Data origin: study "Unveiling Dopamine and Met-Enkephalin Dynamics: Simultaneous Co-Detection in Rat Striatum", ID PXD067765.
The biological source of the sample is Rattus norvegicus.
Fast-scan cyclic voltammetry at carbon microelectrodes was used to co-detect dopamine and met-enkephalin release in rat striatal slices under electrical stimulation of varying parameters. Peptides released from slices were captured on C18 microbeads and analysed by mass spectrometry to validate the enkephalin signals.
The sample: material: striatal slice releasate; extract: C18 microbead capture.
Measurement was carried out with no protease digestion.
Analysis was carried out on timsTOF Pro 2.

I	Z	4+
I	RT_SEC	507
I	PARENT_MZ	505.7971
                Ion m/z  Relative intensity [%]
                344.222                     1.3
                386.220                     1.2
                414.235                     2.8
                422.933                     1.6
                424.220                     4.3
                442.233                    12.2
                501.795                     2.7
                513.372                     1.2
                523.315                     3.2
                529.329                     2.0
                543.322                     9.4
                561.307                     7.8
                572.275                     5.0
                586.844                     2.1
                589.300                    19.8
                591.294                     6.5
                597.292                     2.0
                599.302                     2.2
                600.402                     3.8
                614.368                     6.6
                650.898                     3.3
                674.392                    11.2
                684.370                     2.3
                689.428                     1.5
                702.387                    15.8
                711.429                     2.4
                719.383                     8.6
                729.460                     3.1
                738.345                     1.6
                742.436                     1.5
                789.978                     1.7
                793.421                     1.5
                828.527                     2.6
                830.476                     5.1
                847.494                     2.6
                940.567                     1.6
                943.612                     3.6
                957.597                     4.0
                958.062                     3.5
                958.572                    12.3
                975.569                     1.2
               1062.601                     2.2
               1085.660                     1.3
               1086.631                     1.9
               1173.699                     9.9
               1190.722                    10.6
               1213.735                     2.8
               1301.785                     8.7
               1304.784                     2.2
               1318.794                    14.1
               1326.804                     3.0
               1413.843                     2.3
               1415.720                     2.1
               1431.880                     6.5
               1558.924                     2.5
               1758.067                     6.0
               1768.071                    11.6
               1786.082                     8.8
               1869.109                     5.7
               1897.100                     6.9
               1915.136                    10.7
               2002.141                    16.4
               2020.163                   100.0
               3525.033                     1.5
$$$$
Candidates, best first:
#1 RTPSFLKKSKKKEKVES: almost certain, 99%
Modifications: none
Precursor mass error: -12.2 ppm
Intensity explained: 77%
Cleavages seen: 12 of 16
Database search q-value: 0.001
Protein: Beta-adducin (Add2, Q05764)
Order not shown by the fragments: R1-S4, K14-V15
Explained peaks: 2020.163: prec, 589.300: b5, 702.387: b6, 1318.794: y11, 958.572: b8, 442.233: b4, 1768.071: b15-H2O, 674.392: a6, 1915.136: b16, 1190.722: y10, 1173.699: b10, 1786.082: b15, 1301.785: b11, 719.383: y6, 561.307: a5, 1897.100: b16-H2O, 591.294: y5, 1431.880: y12, 830.476: b7, 572.275: b5-NH3, 424.220: b4-H2O, 958.062: b16^2+, 650.898: y11-H2O^2+, 523.315: b9^2+, 414.235: a4, 847.494: y7, 1558.924: b13, 684.370: b6-H2O, 1413.843: y12-H2O, 1062.601: y9, 586.844: y10-H2O^2+, 789.978: y13^2+, 940.567: b8-H2O, 344.222: int(KKS), 975.569: y8